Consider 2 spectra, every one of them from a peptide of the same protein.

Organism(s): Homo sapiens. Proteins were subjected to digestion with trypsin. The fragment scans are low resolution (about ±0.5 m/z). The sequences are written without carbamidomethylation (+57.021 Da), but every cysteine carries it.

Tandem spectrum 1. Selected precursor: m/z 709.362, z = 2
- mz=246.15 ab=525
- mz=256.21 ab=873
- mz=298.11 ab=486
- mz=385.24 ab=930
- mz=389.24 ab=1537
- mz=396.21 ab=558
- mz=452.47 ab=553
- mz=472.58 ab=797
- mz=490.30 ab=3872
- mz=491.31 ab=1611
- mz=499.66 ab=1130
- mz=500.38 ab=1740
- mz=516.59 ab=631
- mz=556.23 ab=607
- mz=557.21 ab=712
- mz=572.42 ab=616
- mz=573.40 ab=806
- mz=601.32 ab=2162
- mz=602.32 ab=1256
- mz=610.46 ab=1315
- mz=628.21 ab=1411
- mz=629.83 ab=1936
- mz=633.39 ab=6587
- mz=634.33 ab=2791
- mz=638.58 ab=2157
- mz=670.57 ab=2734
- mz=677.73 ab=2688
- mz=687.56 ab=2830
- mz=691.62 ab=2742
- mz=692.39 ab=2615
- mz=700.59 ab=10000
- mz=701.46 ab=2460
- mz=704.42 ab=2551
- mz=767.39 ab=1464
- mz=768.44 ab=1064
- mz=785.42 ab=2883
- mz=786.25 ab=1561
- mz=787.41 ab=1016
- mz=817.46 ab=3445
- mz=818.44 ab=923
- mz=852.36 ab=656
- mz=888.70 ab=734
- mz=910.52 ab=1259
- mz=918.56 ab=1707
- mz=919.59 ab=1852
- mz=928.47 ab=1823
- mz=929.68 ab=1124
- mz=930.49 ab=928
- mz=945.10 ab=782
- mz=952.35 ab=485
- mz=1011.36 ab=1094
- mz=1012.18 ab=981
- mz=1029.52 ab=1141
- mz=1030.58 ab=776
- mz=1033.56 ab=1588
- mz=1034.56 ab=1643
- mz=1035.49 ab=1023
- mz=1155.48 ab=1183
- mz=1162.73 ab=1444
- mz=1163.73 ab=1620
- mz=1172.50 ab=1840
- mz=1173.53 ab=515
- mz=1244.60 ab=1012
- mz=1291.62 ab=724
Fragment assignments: 246.15 = y2, 389.24 = y3, 490.30 = y4, 633.39 = y5, 704.42 = y6, 817.46 = y7, 918.56 = y8, 1033.56 = y9, 1162.73 = y10, 638.58 = y11 2+, 256.21 = b3, 385.24 = b4, 500.38 = b5, 601.32 = b6, 785.42 = b8, 928.47 = b9, 1029.52 = b10, 1172.50 = b11, 767.39 = b8-H2O, 910.52 = b9-H2O, 700.59 = precursor-H2O 2+, 491.31 = y4 13C, 634.33 = y5 13C, 786.25 = b8 13C, 818.44 = y7 13C, 1030.58 = b10 13C, 1173.53 = b11 13C
Peptide: AALEDTLAE(me)TE(me)AR
Confidence in the match: 90%

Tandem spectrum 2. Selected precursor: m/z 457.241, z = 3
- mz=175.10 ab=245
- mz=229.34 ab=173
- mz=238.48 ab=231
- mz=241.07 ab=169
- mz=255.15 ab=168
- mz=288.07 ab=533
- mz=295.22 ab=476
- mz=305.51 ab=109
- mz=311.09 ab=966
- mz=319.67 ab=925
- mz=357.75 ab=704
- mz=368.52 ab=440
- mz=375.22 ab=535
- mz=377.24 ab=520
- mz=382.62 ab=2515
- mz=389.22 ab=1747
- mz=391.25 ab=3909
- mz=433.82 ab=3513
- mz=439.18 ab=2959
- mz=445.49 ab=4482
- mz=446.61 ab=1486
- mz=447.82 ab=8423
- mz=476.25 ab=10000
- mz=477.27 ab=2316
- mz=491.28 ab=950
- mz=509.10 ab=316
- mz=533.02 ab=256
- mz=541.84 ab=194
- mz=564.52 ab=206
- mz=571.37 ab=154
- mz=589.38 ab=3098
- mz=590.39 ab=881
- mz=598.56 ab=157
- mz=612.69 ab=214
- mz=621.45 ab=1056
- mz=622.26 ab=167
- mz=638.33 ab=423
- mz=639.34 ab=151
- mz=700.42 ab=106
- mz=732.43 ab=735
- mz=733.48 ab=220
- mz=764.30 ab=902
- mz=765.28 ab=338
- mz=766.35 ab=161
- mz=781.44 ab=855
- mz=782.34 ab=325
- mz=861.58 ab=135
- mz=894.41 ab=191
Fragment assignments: 175.10 = y1, 288.07 = y2, 389.22 = y3, 476.25 = y4, 589.38 = y5, 295.22 = y5 2+, 732.43 = y6, 564.52 = y9 2+, 621.45 = y10 2+, 509.10 = b4, 638.33 = b5, 319.67 = b5 2+, 781.44 = b6, 391.25 = b6 2+, 894.41 = b7, 447.82 = b7 2+, 357.75 = y6-H2O 2+, 764.30 = b6-NH3, 311.09 = b5-NH3 2+ or b5-H2O 2+, 382.62 = b6-NH3 2+ or b6-H2O 2+, 439.18 = b7-NH3 2+ or b7-H2O 2+, 491.28 = b8 2+ or b4-H2O, 477.27 = y4 13C, 590.39 = y5 13C, 639.34 = b5 13C, 733.48 = y6 13C, 765.28 = b6-NH3 13C, 782.34 = b6 13C
Peptide: KNHEEE(me)ISTLR
Confidence in the match: 90%

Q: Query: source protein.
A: Keratin, type I cytoskeletal 19 (KRT19, P08727).

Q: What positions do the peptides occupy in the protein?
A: KNHEEEISTLR (216-226), AALEDTLAETEAR (318-330).

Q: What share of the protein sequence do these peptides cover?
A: Residues covered: 24; residues in the protein: 400; coverage: 6%.